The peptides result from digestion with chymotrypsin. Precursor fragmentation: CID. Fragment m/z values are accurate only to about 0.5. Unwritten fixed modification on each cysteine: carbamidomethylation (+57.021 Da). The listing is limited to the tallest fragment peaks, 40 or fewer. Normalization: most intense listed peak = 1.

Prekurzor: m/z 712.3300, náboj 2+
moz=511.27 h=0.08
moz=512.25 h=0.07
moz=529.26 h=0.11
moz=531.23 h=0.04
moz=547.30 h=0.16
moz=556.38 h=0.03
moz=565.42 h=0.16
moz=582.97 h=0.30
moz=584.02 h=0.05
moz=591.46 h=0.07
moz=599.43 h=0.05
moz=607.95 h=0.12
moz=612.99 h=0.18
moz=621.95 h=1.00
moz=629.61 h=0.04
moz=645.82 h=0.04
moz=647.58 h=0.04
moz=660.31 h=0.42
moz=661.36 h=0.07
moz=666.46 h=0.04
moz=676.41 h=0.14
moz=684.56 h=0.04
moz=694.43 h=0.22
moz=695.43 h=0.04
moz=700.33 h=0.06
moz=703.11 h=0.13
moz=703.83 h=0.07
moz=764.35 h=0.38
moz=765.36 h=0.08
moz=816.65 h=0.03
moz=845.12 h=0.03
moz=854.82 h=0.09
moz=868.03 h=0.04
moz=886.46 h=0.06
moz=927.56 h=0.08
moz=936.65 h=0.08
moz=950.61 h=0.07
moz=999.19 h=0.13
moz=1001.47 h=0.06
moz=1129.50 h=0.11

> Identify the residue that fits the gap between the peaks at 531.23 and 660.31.
The separation is 129.08, consistent with glutamate (E) at residue mass 129.04.

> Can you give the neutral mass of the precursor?
1422.645 Da = 2 × (m/z − 1.00728).

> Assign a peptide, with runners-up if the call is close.
LRCTEPEDQLY - firm, 99%

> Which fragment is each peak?
764.35 y_6, 531.23 b_4, 660.31 b_5, 886.46 b_7, 1001.47 b_8, 1129.50 b_9, 565.42 b_9++, 621.95 b_10++, 703.11 p-H2O++, 661.36 b_5 iso1, 765.36 y_6 iso1

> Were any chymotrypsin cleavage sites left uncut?
2, namely after L1 and L10.

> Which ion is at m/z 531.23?
You are looking at b_4 at m/z 531.23, which corresponds to the first 4 residues (LRCT), charge 1+.

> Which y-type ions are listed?
y6.